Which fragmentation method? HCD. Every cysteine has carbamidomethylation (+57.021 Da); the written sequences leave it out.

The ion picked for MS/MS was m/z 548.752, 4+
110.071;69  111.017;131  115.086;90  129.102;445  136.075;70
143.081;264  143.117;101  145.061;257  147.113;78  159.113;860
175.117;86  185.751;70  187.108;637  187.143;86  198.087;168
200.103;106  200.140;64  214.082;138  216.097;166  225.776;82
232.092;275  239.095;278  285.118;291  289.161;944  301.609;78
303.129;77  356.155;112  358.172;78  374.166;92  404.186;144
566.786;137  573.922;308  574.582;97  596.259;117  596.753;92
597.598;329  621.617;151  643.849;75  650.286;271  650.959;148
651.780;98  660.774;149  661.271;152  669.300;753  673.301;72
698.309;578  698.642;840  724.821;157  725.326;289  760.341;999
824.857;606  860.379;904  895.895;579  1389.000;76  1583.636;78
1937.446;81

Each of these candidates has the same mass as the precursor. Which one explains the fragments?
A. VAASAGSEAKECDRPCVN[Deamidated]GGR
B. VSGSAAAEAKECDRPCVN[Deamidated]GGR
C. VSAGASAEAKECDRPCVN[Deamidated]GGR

Answer: B, VSGSAAAEAKECDRPCVN[Deamidated]GGR. b and y ions that find a matching peak: 11 for A, 17 for B and 14 for C.

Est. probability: 99%
Annotated peaks: y1 at 175.117, y3 at 289.161, y4 at 404.186, y7 at 760.341, y10^2+ at 596.259, y11^2+ at 660.774, y12^2+ at 724.821, y14^2+ at 824.857, y15^2+ at 860.379, y15^3+ at 573.922, y16^2+ at 895.895, y16^3+ at 597.598, y18^3+ at 650.286, y19^3+ at 669.300, y20^3+ at 698.309, b2 at 187.108, b20^3+ at 673.301, y11-H2O^2+ at 651.780, a2 at 159.113, AA-CO internal at 115.086, AA internal at 143.081, SG internal at 145.061, GSA-H2O internal at 198.087, AK internal at 200.140, SGS-H2O internal at 214.082, GSA internal at 216.097, SGS internal at 232.092, SGSA internal at 303.129, y11^2+ isotope at 661.271, y20^3+ isotope at 698.642